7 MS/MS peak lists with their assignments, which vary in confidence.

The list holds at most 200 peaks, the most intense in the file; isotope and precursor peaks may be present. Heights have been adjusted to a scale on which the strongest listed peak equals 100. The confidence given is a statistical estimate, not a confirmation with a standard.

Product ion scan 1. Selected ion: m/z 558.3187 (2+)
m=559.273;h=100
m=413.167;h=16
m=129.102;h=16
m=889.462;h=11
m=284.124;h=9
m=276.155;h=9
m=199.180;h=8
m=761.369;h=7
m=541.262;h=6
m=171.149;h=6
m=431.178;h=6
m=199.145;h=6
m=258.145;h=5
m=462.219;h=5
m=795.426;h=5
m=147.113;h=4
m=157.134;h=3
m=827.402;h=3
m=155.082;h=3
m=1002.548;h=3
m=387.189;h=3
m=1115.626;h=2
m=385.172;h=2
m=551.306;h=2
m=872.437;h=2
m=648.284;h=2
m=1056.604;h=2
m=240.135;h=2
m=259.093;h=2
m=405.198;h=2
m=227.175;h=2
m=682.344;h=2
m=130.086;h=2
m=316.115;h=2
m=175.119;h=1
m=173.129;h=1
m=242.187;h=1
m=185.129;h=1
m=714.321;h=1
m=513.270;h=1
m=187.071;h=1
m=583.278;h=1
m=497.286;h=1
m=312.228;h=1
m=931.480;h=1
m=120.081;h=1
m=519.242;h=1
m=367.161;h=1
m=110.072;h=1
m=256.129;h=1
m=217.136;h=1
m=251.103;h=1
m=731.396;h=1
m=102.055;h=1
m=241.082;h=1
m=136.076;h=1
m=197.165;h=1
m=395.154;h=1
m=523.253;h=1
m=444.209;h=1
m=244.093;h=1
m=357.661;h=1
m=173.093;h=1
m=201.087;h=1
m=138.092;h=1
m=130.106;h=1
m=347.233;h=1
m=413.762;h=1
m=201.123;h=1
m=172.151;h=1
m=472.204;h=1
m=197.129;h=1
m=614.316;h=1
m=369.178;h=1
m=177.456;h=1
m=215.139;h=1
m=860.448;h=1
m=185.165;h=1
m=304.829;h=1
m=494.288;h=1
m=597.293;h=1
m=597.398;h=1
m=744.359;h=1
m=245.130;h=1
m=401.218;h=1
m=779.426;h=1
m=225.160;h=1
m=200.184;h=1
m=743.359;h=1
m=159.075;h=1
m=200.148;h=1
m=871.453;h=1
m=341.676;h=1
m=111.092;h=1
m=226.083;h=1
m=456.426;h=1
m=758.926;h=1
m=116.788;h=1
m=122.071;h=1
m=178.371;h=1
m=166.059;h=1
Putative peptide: ILKLENEEK (confidence 99%)
Peak assignments: Imm-E = 102.055 | y1-18 = 129.102 | y1-17 = 130.086 | y1-18 13C = 130.106 | y1 = 147.113 | a2 = 199.180 | a2 13C = 200.184 | b2 = 227.175 | y2-18 = 258.145 | y2 = 276.155 | y3-18 = 387.189 | y3 = 405.198 | y4 = 519.242 | b5 = 597.398 | y5 = 648.284 | y6-18 = 743.359 | y6 = 761.369 | y7-18 = 871.453 | y7-17 = 872.437 | y7 = 889.462 | y8 = 1002.548 | p = 1115.626

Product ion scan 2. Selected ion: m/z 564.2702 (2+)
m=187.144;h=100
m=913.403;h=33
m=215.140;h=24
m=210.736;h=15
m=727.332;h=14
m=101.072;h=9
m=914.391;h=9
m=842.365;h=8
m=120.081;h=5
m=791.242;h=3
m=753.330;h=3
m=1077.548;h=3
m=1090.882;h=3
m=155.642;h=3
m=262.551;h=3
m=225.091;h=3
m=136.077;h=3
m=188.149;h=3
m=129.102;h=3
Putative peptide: TLADSSYNTR (confidence 90%)
Peak assignments: Imm-Y = 136.077 | a2 = 187.144 | a2 13C = 188.149 | b2 = 215.140 | y6 = 727.332 | y7 = 842.365 | y8 = 913.403

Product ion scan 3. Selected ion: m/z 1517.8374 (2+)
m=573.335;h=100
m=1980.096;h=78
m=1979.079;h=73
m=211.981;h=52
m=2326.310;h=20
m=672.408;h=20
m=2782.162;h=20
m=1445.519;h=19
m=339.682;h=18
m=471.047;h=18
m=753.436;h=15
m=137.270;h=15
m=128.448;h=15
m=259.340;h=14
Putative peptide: ATTVENLDVIPATIQLAGAEIELVPTISR (confidence 60%)
Peak assignments: y5 = 573.335 | y6 = 672.408 | y19 = 1979.079 | y19 13C = 1980.096

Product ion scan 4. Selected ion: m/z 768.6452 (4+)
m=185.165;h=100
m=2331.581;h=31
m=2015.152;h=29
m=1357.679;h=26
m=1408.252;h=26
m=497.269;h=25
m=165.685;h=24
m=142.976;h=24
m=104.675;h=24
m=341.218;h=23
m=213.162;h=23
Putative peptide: VLAGLTLLDTEQGNTGMPIVAEHVDGHQR (confidence 60%)
Peak assignments: a2 = 185.165 | b2 = 213.162 | b4 = 341.218 | y12 = 1357.679

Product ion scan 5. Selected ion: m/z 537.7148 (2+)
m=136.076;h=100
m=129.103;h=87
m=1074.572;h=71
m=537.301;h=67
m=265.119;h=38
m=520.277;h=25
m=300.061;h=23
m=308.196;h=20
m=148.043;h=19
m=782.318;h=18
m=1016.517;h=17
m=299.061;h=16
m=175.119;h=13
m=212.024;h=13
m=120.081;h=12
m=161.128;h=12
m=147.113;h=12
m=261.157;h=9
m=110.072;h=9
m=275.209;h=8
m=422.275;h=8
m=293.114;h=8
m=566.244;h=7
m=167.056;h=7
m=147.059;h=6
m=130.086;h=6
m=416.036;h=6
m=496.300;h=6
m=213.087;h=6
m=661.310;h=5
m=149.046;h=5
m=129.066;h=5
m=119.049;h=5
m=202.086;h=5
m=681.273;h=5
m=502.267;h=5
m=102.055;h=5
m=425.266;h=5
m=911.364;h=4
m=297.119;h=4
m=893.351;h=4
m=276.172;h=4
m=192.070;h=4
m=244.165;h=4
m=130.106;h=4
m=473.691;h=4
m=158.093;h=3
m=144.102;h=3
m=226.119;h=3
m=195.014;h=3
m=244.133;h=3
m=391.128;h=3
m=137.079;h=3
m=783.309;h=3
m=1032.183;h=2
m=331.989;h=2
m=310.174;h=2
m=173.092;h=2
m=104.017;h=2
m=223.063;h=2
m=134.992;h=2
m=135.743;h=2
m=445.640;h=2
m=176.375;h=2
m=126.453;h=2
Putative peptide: YETDC[+71.0371]MNK (confidence 90%)
Peak assignments: Imm-E = 102.055 | y1-18 = 129.103 | y1-17 = 130.086 | y1-18 13C = 130.106 | Imm-Y = 136.076 | Imm-Y 13C = 137.079 | y1 = 147.113 | y2-17 = 244.133 | y2 = 261.157 | a2 = 265.119 | b2 = 293.114 | TDC[+71.0371] internal = 391.128 | y4 = 566.244 | y5 = 681.273 | y6 = 782.318 | y7-18 = 893.351 | y7 = 911.364

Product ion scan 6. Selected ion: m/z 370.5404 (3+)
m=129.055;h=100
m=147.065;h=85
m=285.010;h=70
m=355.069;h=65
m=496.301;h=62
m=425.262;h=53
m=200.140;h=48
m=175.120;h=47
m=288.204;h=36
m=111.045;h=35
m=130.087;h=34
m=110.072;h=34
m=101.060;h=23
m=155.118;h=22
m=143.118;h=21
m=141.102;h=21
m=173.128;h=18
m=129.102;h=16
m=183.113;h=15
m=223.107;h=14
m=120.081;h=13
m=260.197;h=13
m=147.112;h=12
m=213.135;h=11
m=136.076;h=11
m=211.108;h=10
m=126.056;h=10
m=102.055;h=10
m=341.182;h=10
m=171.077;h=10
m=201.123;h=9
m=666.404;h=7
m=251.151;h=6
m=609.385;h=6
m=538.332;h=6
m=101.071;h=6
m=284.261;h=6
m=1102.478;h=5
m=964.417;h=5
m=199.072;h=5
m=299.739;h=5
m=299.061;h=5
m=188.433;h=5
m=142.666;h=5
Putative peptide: NIESGIAHIR (confidence 99%)
Peak assignments: Imm-E = 102.055 | Imm-H = 110.072 | y1 = 175.120 | a2 = 200.140 | b2-17 = 211.108 | y3^2 = 213.135 | y2 = 288.204 | y3 = 425.262 | y4 = 496.301 | y5 = 609.385 | y6 = 666.404

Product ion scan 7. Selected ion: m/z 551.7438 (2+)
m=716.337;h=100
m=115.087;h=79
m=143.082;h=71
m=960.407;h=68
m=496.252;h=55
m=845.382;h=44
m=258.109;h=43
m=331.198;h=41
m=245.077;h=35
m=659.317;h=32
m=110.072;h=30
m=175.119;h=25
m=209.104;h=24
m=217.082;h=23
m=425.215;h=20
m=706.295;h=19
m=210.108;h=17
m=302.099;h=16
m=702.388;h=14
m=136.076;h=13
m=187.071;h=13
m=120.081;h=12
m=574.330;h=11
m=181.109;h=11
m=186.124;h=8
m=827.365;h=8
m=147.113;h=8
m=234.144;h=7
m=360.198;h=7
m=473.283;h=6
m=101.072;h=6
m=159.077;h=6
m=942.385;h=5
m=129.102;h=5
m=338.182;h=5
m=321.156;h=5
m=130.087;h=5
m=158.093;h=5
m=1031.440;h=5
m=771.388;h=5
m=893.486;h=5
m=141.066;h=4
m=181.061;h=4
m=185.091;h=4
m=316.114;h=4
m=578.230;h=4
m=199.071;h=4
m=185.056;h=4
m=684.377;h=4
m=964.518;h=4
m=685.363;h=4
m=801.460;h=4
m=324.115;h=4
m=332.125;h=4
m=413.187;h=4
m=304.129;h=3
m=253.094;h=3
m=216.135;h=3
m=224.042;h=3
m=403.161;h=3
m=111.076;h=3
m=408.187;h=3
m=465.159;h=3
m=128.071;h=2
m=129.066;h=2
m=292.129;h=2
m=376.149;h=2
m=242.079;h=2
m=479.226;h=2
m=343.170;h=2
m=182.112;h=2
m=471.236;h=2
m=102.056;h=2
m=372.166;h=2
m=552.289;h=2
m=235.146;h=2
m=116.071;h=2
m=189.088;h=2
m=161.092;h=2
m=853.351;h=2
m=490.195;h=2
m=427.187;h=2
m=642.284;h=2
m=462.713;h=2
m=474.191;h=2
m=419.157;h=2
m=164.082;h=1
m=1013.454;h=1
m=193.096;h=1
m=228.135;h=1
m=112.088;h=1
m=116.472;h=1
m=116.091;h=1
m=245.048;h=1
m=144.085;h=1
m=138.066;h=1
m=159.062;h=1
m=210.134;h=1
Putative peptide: AADEGYASYR (confidence 99%)
Peak assignments: Imm-E = 102.056 | Imm-R-17 = 112.088 | a2 = 115.087 | a2 13C = 116.091 | Imm-Y = 136.076 | AS-18 internal = 141.066 | b2 = 143.082 | b2 13C = 144.085 | y1-17 = 158.093 | AS internal = 159.077 | y1 = 175.119 | AD internal = 187.071 | DE-28 internal = 217.082 | DE internal = 245.077 | b3 = 258.109 | GYA internal = 292.129 | DEG internal = 302.099 | ADE internal = 316.114 | y2-17 = 321.156 | y2 = 338.182 | y3-17 = 408.187 | y3 = 425.215 | DEGY internal = 465.159 | y4-17 = 479.226 | y4 = 496.252 | y5-17 = 642.284 | y5 = 659.317 | y6 = 716.337 | y7-18 = 827.365 | y7 = 845.382 | y8 = 960.407 | y9 = 1031.440

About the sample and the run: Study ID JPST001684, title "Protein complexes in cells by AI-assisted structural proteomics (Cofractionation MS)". The origin of the sample is Bacillus subtilis subsp. subtilis str. 168. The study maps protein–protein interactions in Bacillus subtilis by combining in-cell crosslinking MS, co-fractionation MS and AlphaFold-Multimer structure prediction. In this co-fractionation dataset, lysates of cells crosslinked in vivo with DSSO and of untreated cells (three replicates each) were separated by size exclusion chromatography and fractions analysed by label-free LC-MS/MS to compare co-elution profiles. The enzyme used for digestion was trypsin. Instrument for these spectra: Q Exactive.